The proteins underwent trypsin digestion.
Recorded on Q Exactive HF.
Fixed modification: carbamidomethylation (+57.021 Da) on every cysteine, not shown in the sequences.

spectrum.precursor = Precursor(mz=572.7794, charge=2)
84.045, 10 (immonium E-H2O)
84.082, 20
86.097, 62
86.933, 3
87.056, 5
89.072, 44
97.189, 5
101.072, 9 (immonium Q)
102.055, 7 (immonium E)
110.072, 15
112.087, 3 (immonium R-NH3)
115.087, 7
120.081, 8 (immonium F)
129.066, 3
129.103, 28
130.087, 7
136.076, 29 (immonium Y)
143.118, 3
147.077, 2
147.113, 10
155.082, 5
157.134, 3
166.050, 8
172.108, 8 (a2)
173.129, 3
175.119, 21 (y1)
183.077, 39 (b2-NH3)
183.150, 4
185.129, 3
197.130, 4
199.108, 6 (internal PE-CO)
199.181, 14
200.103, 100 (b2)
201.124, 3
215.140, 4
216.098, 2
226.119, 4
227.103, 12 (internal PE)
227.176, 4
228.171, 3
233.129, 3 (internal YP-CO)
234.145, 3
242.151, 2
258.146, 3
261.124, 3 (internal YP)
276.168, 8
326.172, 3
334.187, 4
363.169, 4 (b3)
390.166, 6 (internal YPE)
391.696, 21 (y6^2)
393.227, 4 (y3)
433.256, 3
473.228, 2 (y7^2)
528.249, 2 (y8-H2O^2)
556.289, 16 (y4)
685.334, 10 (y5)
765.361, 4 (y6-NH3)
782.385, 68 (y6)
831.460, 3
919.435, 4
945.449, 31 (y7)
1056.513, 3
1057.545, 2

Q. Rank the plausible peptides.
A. AQYPEYFAR
Conf.: 99%

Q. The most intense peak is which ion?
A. It is b2 at m/z 200.103: the first 2 residues (AQ), charge 1+.

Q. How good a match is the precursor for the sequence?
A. The m/z should be 572.7747 in theory, so the error is +8.2 ppm.

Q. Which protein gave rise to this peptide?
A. NADH dehydrogenase [ubiquinone] 1 beta subcomplex subunit 9 (GEV33_006017, A0A8J6LEU2, Tenebrio molitor), residues 155 to 163 (shared; other genes: 1).

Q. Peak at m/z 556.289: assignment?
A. Peak at m/z 556.289, assigned y4: the last 4 residues (YFAR), charge 1+.